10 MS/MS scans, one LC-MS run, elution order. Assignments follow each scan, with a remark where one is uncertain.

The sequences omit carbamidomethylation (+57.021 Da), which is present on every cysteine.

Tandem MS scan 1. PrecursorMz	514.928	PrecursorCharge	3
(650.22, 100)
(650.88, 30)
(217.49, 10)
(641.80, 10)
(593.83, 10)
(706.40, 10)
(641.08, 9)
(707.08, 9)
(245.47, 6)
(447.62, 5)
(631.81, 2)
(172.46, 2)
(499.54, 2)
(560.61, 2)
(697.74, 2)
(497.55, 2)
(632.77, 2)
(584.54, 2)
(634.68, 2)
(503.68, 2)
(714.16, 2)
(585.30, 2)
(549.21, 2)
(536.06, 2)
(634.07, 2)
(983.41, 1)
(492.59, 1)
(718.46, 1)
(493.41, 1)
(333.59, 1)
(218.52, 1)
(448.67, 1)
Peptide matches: {"MIINHN[Deamidated]TSAINASR": "50%", "MIIN[Deamidated]HNTSAINASR": "45%"}
The site of the modification is ambiguous.
Peak labels, taking the likeliest candidate: 447.62 = y(4)+; 560.61 = y(5)+; 631.81 = y(6)+; 650.22 = y(12)++; 245.47 = b(2)+; 641.80 = b(12)++; 641.08 = y(12)-H2O++; 217.49 = a(2)+; 706.40 = y(13)++ or b(6)-H2O+; 448.67 = y(4)+ isotope

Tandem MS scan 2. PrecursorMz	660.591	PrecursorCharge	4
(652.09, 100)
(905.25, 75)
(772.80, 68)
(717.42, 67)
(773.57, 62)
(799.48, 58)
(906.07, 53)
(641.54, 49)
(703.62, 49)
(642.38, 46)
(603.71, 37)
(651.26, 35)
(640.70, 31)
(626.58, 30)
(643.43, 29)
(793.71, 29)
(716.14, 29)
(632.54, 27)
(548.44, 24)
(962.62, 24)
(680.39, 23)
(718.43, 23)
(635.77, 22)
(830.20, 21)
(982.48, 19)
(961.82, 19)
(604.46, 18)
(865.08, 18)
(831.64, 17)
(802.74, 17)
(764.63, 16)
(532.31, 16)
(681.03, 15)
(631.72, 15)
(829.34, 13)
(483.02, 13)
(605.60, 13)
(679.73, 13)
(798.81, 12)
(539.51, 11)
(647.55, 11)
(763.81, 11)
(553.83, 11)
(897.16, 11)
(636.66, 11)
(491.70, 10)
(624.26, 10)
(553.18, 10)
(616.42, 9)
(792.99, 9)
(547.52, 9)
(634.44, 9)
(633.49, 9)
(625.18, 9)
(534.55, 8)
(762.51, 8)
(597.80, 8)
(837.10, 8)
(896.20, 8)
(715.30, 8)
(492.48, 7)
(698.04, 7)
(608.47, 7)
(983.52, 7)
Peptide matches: {"MIINHNTSAINASRNN[Deamidated]GINAANLSK": "55%", "MIINHNTSAINASRN[Deamidated]NGINAANLSK": "25%", "MIINHNTSAIN[Deamidated]ASRNNGINAANLSK": "10%", "MIINHNTSAINASRNNGIN[Deamidated]AANLSK": "5%"}
The site of the modification is ambiguous.
Peak labels, taking the likeliest candidate: 532.31 = y(5)+; 717.42 = y(7)+; 680.39 = y(13)++; 716.14 = y(14)++; 772.80 = y(15)++; 865.08 = y(17)++; 799.48 = y(23)+++; 982.48 = b(9)+; 548.44 = b(10)++; 640.70 = b(12)++; 762.51 = b(14)++; 905.25 = b(17)++; 703.62 = b(20)+++; 718.43 = y(7)+ isotope; 983.52 = b(9)+ isotope

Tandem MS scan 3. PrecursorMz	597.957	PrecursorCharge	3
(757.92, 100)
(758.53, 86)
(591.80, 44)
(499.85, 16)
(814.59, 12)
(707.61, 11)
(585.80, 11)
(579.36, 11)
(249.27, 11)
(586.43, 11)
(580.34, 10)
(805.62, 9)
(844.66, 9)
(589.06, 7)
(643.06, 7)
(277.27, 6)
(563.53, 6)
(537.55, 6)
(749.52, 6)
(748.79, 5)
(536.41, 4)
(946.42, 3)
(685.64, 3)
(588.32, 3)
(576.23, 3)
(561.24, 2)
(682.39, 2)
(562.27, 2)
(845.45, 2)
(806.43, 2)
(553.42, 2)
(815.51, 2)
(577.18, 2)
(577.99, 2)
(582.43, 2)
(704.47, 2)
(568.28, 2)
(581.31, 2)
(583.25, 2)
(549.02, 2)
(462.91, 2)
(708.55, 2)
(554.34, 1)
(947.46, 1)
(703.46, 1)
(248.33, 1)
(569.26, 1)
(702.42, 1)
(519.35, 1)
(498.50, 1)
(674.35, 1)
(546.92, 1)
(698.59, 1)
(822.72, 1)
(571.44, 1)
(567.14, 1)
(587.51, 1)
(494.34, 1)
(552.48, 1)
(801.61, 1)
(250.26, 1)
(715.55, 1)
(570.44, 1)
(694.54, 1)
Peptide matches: {"YLTENVFNKYDQEK at M+1": "98%"}
PTMs: none
Formula: C81H119N19O27
Order not shown by the fragments: F7-K9, Y10-Q12, E13-K14
Peak labels: 682.39 = y(5)+; 536.41 = y(8)++; 585.80 = y(9)++; 643.06 = y(10)++; 707.61 = y(11)++; 757.92 = y(12)++; 814.59 = y(13)++; 277.27 = b(2)+; 758.53 = b(12)++; 805.62 = y(13)-H2O++; 249.27 = a(2)+; 591.80 = parent-H2O+++

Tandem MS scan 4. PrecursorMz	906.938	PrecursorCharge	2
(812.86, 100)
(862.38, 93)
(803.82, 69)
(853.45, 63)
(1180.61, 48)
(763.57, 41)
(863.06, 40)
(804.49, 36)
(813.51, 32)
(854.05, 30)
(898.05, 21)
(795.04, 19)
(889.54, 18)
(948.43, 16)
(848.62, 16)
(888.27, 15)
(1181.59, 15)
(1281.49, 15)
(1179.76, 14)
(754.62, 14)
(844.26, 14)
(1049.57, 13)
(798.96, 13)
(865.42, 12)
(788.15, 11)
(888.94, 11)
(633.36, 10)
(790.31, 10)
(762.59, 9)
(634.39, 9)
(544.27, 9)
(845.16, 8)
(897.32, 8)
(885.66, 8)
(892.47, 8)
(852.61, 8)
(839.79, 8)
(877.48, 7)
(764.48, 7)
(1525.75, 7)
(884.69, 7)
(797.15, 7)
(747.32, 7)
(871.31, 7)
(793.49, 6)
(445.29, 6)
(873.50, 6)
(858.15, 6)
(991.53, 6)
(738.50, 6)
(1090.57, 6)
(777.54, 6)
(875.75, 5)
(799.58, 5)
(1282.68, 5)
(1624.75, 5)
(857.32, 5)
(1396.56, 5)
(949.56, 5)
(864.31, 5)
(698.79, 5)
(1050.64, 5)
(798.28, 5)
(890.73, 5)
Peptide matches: {"ASYAQIKDATMTDEVVA": "99%"}
PTMs: none
Formula: C77H125N19O29S
Order not shown by the fragments: A1-I6, T12-D13, V16-A17
Peak labels: 633.36 = y(6)+; 865.42 = y(8)+; 1179.76 = y(11)+; 634.39 = b(6)+; 762.59 = b(7)+; 877.48 = b(8)+; 948.43 = b(9)+; 1049.57 = b(10)+; 1180.61 = b(11)+; 1396.56 = b(13)+; 1525.75 = b(14)+; 763.57 = b(14)++; 1624.75 = b(15)+; 812.86 = b(15)++; 747.32 = y(7)-NH3+; 862.38 = b(16)++ or y(16)-H2O++; 898.05 = parent-H2O++; 949.56 = b(9)+ isotope; 1050.64 = b(10)+ isotope; 1181.59 = b(11)+ isotope

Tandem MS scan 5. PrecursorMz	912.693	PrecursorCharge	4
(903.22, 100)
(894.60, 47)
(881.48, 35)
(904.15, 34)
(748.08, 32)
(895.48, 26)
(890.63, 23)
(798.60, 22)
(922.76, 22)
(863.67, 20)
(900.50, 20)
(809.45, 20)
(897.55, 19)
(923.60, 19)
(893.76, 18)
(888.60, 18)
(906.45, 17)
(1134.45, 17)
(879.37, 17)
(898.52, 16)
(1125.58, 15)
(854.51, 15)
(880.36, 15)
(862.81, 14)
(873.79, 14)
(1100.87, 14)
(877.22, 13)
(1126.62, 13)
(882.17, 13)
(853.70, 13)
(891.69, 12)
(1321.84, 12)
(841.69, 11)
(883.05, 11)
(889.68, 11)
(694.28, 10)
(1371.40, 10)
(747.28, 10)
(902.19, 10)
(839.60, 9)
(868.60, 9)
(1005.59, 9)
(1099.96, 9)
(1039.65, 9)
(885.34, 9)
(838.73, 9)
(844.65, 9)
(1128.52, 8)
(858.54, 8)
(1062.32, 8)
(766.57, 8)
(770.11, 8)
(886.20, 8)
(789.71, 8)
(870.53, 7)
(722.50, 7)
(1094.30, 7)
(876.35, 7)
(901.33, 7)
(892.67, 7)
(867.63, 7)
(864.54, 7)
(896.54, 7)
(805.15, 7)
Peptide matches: {"TLNPEHLGQGGVQREEVPAADLSDQVPDTESETK at M+1": "70%", "TLNPEHLGQGGVQREEVPAADLSDQ[Deamidated]VPDTESETK": "5%"}
Peak labels, taking the likeliest candidate: 694.28 = y(6)+; 809.45 = y(7)+; 906.45 = y(8)+; 1005.59 = y(9)+; 853.70 = y(16)++; 902.19 = y(17)++; 867.63 = y(24)+++; 873.79 = b(16)++; 1321.84 = b(25)++; 881.48 = b(25)+++; 1371.40 = b(26)++

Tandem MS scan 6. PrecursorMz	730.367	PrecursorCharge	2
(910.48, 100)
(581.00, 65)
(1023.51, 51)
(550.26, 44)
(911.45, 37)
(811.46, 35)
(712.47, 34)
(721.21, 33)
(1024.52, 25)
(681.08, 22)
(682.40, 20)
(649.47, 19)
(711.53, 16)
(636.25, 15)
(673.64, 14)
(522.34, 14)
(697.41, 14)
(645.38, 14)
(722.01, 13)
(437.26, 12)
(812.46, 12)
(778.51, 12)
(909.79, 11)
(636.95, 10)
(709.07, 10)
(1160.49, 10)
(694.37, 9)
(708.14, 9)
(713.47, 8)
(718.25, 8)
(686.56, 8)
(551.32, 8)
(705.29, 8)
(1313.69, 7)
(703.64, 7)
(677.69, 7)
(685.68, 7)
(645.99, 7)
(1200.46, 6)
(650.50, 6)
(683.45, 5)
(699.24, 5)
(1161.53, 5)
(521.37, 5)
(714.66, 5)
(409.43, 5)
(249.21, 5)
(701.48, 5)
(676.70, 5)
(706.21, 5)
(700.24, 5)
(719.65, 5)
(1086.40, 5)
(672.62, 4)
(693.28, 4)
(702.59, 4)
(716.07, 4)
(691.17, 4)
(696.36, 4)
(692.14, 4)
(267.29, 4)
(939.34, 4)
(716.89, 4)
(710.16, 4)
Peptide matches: unidentified

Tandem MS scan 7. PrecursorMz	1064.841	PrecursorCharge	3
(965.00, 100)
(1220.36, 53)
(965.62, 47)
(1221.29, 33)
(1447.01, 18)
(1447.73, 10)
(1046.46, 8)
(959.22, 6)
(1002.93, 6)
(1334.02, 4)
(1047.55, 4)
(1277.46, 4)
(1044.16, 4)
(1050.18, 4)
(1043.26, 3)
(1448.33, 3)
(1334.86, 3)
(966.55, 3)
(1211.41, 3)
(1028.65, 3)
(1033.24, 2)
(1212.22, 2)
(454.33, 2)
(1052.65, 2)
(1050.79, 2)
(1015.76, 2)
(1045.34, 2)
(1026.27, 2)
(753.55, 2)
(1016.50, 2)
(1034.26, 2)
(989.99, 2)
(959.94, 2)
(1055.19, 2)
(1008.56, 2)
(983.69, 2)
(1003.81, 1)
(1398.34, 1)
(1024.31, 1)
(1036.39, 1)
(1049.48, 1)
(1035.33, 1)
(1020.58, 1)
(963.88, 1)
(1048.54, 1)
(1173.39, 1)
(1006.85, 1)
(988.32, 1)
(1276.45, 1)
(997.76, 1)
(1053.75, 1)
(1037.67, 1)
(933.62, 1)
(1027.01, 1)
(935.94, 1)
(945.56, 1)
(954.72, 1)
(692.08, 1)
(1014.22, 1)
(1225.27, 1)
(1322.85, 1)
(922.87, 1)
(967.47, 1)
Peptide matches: {"DAIPENLPPLTADFAEDKDVCKNYQEAK at M+1": "35%", "DAIPEN[Deamidated]LPPLTADFAEDKDVCKNYQEAK": "20%", "DAIPENLPPLTADFAEDKDVCKN[Deamidated]YQEAK": "10%", "DAIPENLPPLTADFAEDKDVCKNYQ[Deamidated]EAK": "10%"}
Peak labels, taking the likeliest candidate: 1220.36 = y(21)++; 1334.02 = y(23)++; 1447.01 = y(25)++; 965.00 = y(25)+++; 1277.46 = b(23)++

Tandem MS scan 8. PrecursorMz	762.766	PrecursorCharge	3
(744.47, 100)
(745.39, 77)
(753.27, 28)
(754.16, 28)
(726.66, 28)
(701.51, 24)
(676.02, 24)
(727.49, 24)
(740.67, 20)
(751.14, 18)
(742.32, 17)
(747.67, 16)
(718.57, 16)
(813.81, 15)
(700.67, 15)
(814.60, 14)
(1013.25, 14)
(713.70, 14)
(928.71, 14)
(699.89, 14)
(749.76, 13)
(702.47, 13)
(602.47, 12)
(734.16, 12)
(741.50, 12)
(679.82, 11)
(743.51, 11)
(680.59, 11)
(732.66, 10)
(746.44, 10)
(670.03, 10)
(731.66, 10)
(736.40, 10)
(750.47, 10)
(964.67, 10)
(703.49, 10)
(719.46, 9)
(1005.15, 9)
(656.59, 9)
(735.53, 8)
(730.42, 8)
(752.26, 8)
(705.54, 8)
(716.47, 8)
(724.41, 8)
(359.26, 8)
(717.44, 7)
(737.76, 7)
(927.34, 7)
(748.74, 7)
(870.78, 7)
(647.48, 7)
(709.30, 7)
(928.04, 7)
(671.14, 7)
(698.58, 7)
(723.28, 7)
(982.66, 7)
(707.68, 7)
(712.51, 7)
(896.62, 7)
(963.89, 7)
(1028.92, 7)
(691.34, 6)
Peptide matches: {"FLGLNDKVSPTADLIVKDAIR at M+1": "98%"}
PTMs: none
Formula: C103H173N27O31
Order not shown by the fragments: G3-L4, N5-D6, P10-D13, K17-D18, A19-R21
Peak labels: 359.26 = y(3)+; 602.47 = y(5)+; 701.51 = y(6)+; 656.59 = y(12)++; 699.89 = y(13)++; 749.76 = y(14)++; 813.81 = y(15)++; 928.04 = y(17)++; 1013.25 = y(19)++; 676.02 = y(19)+++; 713.70 = y(20)+++; 679.82 = b(13)++; 736.40 = b(14)++; 647.48 = y(12)-H2O++; 702.47 = y(6)+ isotope

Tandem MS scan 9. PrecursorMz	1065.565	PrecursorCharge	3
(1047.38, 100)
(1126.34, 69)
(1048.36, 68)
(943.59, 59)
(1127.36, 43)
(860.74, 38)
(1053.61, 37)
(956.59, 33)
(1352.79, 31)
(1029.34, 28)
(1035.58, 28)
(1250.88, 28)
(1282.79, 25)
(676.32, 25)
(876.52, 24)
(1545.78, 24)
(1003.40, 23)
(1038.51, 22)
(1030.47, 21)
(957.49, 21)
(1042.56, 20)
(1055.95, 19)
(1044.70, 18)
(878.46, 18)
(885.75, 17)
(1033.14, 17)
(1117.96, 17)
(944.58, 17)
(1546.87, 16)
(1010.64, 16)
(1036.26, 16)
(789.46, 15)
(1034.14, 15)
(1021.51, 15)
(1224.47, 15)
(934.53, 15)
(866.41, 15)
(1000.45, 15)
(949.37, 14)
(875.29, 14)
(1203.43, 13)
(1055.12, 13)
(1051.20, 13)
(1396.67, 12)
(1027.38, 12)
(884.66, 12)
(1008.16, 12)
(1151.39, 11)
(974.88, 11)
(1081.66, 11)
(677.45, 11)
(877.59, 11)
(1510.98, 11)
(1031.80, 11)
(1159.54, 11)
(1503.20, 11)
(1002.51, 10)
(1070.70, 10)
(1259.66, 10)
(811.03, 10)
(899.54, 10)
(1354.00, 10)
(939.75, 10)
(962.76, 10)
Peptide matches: {"DKGLDVTTLPLEPVVAPSVESAVSLGESNNR at M+1": "85%"}
PTMs: none
Formula: C137H229N37O50
Order not shown by the fragments: D1-L9, P10-E12, P13-A16, P17-V23, G26-E27, S28-R31
Peak labels: 676.32 = y(6)+; 789.46 = y(7)+; 876.52 = y(8)+; 1545.78 = y(15)+; 956.59 = y(19)++; 1126.34 = y(22)++; 943.59 = b(9)+; 1282.79 = b(12)+; 1203.43 = b(24)++; 1259.66 = b(25)++; 1352.79 = b(27)++; 1250.88 = b(25)-H2O++; 677.45 = y(6)+ isotope; 877.59 = y(8)+ isotope; 944.58 = b(9)+ isotope; 1546.87 = y(15)+ isotope

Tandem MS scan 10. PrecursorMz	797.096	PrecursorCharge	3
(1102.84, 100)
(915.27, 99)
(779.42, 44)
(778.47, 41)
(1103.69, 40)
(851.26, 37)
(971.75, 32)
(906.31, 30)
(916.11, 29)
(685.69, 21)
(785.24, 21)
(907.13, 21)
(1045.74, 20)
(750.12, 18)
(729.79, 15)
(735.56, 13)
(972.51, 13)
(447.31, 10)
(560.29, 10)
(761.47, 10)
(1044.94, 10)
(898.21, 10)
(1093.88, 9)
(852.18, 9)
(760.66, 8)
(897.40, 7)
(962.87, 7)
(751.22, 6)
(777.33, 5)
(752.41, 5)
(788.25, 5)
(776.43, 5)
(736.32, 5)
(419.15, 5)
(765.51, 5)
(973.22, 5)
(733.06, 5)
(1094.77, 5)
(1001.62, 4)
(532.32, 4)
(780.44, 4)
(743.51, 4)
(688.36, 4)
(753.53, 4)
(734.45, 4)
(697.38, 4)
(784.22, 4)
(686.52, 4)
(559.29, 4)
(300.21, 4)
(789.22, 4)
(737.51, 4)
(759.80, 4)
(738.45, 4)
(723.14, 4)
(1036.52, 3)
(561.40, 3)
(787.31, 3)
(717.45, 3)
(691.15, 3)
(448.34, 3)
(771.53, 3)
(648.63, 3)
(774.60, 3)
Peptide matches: {"AIN[Deamidated]FIQTTEGNLNEVEKVLVR at M+1": "65%", "AIN[Deamidated]FIQTTEGNLN[Deamidated]EVEKVLVR": "10%", "AIN[Deamidated]FIQTTEGN[Deamidated]LNEVEKVLVR": "10%"}
Peak labels, taking the likeliest candidate: 743.51 = y(6)+; 685.69 = y(12)++; 750.12 = y(13)++; 851.26 = y(15)++; 915.27 = y(16)++; 1044.94 = y(18)++; 1102.84 = y(19)++; 735.56 = y(19)+++; 300.21 = b(3)+; 447.31 = b(4)+; 560.29 = b(5)+; 688.36 = b(6)+; 906.31 = y(16)-H2O++; 1093.88 = y(19)-H2O++; 771.53 = b(7)-H2O+; 761.47 = a(7)+; 971.75 = y(8)+ or y(17)++; 448.34 = b(4)+ isotope; 561.40 = b(5)+ isotope

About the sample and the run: Sample origin: Borreliella burgdorferi. Proteolysis was carried out with trypsin. The measurements used LTQ Orbitrap Velos as the mass spectrometer and CID for fragmentation. Fragment masses are of low resolution, good to about 0.5 m/z.